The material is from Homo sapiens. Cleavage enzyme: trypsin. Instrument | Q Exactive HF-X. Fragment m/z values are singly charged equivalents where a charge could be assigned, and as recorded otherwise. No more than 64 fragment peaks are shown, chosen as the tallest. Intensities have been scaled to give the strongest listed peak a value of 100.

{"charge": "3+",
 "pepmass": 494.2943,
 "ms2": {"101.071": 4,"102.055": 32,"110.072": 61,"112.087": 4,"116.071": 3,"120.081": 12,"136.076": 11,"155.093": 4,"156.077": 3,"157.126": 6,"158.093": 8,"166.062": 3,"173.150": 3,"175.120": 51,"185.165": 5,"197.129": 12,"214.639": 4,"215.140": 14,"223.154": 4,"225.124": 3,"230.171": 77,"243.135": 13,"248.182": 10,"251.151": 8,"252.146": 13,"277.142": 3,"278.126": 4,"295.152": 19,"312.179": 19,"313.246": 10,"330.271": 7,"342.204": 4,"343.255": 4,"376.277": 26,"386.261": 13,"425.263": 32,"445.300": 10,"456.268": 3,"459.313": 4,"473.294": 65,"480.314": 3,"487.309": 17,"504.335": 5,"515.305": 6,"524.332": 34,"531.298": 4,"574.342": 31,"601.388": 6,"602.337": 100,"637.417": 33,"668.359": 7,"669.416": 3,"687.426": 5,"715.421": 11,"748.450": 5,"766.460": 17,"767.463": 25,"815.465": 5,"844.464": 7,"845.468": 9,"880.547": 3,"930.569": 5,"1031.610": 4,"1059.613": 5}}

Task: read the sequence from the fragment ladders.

The precursor sits at m/z 494.2943 with charge 3+, so the neutral mass is 1479.861 Da.

We read the y series from the C-terminus, starting from water plus a proton (19.018):
y1 175.120: +156.102 = R
y2 312.179: +137.059 = H
y3 425.263: +113.084 = L/I
y4 524.332: +99.069 = V
y5 637.417: +113.085 = L/I
y6 766.460: +129.043 = E
The whole peptide (MH+) lies 714.41 above the last y ion, matching a gap, not read here

b series from the N-terminal end, starting value H+ (1.007):
b2 473.294: +472.287 = possibly D + K(+229.16)
b3 602.337: +129.043 = E
b4 715.421: +113.084 = L/I
b5 844.464: +129.043 = E

Result: [472.287 Da]ELELVLHR, incomplete where a mass is shown. Read L as L or I.

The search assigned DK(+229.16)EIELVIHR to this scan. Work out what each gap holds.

472.287 Da is DK(+229.16), whose residues add up to 472.285.
Total: 1479.861 Da calculated, 1479.861 Da from the precursor.

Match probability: 99%
Peaks accounted for: 602.337 -> b3+, 230.171 -> cleaved tag, 473.294 -> b2+, 110.072 -> imm(H), 175.120 -> y1+, 524.332 -> y4+, 637.417 -> y5+, 425.263 -> y3+, 102.055 -> imm(E), 574.342 -> a3+, 312.179 -> y2+, 295.152 -> y2-NH3+, 766.460 -> y6+, 487.309 -> int. K(+229.16)E, 215.140 -> int. EI-CO, 243.135 -> int. EI, 715.421 -> b4+, 445.300 -> a2+, 158.093 -> y1-NH3+, 251.151 -> int. IH, 844.464 -> b5+, 748.450 -> y6-H2O+, 687.426 -> a4+, 342.204 -> int. ELV, 459.313 -> int. K(+229.16)E-CO, 112.087 -> imm(R-NH3), 223.154 -> int. IH-CO, 225.124 -> int. EI-H2O, 456.268 -> b2-NH3+